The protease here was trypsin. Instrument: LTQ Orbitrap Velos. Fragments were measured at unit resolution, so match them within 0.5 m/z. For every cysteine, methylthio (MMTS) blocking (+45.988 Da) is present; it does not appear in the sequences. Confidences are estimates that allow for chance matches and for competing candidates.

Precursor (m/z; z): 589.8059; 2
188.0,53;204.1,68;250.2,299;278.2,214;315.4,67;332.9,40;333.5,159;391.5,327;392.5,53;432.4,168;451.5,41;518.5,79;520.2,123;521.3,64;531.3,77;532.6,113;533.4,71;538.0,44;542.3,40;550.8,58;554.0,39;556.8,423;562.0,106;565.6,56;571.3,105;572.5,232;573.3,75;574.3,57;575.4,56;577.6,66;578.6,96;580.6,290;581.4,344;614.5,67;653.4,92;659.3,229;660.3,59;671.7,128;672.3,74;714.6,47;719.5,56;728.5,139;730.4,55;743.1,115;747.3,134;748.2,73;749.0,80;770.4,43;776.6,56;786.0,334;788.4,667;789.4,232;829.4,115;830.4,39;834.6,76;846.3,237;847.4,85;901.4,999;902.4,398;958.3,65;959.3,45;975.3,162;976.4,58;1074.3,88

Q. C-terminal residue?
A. K = lysine.

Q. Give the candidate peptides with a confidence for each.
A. NYLEQVVEGK, very strong, 99%

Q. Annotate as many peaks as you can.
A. y_2 at 204.1, y_4 at 432.4, y_5 at 531.3, y_6 at 659.3, y_7 at 788.4, y_8 at 901.4, y_9++ at 532.6, b_2 at 278.2, b_4 at 520.2, b_6 at 747.3, b_7 at 846.3, b_8 at 975.3, y_7-H2O at 770.4, b_6-NH3 at 730.4, b_7-NH3 at 829.4, b_8-NH3 at 958.3, a_2 at 250.2, p-H2O++ at 580.6, y_6 13C at 660.3, b_6 13C at 748.2, y_7 13C at 789.4, b_7-NH3 13C at 830.4, b_7 13C at 847.4, y_8 13C at 902.4, b_8-NH3 13C at 959.3, b_8 13C at 976.4

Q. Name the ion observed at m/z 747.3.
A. That's b_6 at m/z 747.3, in other words the first 6 residues (NYLEQV), charge 1+.

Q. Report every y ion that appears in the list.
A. y2, y4, y5, y6, y7, y8 and y9.

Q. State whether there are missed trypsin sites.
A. No site was missed.